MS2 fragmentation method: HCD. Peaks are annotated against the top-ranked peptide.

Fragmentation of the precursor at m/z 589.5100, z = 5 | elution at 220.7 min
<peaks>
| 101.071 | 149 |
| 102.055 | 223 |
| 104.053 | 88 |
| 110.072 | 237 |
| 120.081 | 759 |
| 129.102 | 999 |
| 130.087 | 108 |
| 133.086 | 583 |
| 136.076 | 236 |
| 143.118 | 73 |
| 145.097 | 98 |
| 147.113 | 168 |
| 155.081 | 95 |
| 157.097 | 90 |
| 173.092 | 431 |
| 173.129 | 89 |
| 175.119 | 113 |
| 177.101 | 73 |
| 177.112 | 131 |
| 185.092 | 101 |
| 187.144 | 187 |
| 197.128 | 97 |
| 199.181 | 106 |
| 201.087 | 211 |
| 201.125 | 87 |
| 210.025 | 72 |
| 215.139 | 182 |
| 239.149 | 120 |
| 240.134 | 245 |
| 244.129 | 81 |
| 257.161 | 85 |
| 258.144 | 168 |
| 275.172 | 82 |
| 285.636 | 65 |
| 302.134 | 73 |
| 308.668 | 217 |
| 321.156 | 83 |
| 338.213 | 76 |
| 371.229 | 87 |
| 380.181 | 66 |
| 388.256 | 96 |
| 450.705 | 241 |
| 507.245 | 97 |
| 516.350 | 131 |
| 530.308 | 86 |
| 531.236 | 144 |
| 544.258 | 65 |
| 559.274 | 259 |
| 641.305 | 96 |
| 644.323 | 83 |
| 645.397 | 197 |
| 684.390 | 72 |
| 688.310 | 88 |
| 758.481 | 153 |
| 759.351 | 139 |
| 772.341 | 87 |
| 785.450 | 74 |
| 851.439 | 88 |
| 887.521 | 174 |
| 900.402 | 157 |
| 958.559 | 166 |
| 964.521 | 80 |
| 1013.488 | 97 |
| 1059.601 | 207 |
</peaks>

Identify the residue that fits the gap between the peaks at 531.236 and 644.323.
The gap is 113.087, which matches leucine or isoleucine (L/I), residue mass 113.084.

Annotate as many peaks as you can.
y1-H2O (129.102); imm. F (120.081); a2 (173.092); imm. H (110.072); imm. E (102.055); b2 (201.087); y9 (1059.601); y5 (645.397); y7 (887.521); y1 (147.113); y2-NH3 (258.144); y8 (958.559); y6 (758.481); imm. Q (101.071); b5 (531.236); b7 (759.351); y4 (516.350); y1-NH3 (130.087); y3 (388.256); internal-PSFTHA (641.305); imm. M (104.053); y3-NH3 (371.229); y9^2+ (530.308); y2-H2O (257.161); b6 (644.323); y2 (275.172); internal-TAE (302.134); b7^2+ (380.181)

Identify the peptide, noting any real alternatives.
AEKDSLDPSFTHAMQLLTAEIEKIQK
Match confidence: high
Other contenders: none close

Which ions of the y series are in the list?
y1, y2, y3, y4, y5, y6, y7, y8 and y9.

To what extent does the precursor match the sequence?
Calc. m/z 589.5085, error +2.6 ppm.

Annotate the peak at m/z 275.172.
Identity of m/z 275.172: y2 - the last 2 residues (QK), charge 1+.